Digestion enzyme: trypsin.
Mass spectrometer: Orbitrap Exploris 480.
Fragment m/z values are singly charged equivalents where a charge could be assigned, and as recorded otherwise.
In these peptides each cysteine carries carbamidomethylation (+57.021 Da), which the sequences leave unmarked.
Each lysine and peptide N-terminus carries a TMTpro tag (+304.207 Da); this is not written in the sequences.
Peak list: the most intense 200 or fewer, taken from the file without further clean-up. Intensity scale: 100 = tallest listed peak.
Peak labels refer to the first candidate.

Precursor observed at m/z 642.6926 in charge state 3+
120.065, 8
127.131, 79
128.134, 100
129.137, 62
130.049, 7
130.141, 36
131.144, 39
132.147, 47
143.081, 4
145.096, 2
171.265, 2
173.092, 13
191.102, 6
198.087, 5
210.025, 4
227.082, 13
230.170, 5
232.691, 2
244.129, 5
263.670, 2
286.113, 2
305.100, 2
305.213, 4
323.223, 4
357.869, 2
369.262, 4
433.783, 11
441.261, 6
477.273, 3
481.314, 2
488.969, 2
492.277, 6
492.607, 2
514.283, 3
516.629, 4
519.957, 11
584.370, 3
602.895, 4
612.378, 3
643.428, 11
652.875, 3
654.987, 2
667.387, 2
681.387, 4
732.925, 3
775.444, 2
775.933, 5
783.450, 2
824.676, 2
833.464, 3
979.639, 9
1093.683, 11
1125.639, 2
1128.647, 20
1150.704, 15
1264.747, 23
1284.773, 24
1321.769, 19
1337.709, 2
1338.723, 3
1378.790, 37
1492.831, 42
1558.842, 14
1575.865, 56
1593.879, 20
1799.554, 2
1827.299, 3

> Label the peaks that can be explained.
{"120.065": "y1", "191.102": "y2", "369.262": "b1++", "433.783": "b2++", "979.639": "b3", "1093.683": "b4", "1150.704": "b5", "1264.747": "b6", "1321.769": "b7", "1378.790": "b8", "1492.831": "b9", "1593.879": "b10", "173.092": "y2-H2O", "244.129": "y3-H2O", "481.314": "b3-H2O++", "652.875": "b7-NH3++", "681.387": "b8-NH3++", "1575.865": "b10-H2O", "143.081": "AA internal", "286.113": "NGN internal", "305.213": "tag ion", "127.131": "tag reporter", "128.134": "tag reporter", "129.137": "tag reporter", "130.141": "tag reporter", "131.144": "tag reporter", "132.147": "tag reporter"}

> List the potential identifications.
- KELNGNGGNTAAAT	99%

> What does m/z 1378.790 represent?
The signal at m/z 1378.790 corresponds to b8, namely the first 8 residues (KELNGNGG), charge 1+.

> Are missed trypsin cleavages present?
1 altogether: after K1.

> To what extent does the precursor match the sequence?
The computed m/z is 642.6894; the error is therefore +5.0 ppm.

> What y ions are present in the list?
y1 and y2.